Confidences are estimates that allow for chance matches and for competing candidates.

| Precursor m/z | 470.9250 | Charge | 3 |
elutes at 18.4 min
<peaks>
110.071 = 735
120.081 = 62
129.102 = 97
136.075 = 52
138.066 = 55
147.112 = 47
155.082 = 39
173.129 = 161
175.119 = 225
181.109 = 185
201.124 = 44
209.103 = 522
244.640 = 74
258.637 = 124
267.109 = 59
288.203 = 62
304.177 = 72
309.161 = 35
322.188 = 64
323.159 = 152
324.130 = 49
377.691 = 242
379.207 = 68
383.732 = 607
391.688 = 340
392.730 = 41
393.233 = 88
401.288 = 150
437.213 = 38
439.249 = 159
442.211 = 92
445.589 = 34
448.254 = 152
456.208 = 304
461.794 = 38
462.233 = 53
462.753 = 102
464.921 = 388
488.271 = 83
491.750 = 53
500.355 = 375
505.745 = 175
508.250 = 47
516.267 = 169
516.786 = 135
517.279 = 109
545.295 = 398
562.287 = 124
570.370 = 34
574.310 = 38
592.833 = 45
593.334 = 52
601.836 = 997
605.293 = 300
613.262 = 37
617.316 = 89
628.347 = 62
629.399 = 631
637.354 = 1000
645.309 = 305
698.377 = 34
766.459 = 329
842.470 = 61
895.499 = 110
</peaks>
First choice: HAIGHEHEVLLR, 99%
PTMs: none
Elemental formula: C62H99N21O17
Monoisotopic mass: 1409.7528 Da
Intensity explained: 82%
Observed mass: 1409.753 Da
Stretches of unproven order: none
Marked peaks: 175.119 (y1), 288.203 (y2), 401.288 (y3), 500.355 (y4), 629.399 (y5), 766.459 (y6), 383.732 (y6^2+), 895.499 (y7), 448.254 (y7^2+), 516.786 (y8^2+), 545.295 (y9^2+), 601.836 (y10^2+), 637.354 (y11^2+), 209.103 (b2), 322.188 (b3), 379.207 (b4), 516.267 (b5), 258.637 (b5^2+), 645.309 (b6), 323.159 (b6^2+), 391.688 (b7^2+), 456.208 (b8^2+), 505.745 (b9^2+), 562.287 (b10^2+), 439.249 (y7-18^2+), 592.833 (y10-18^2+), 628.347 (y11-18^2+), 304.177 (b3-18), 181.109 (a2), 488.271 (a5), 617.316 (a6), 464.921 (prec-18^3+), 267.109 (internal-HE), 324.130 (internal-GHE), 437.213 (internal-IGHE), 110.071 (immonium H), 593.334 (y10-18^2+ iso1)

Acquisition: Recorded for this sample: run type: standard. Ions fragmented via HCD. These are synthetic peptides, not a digest.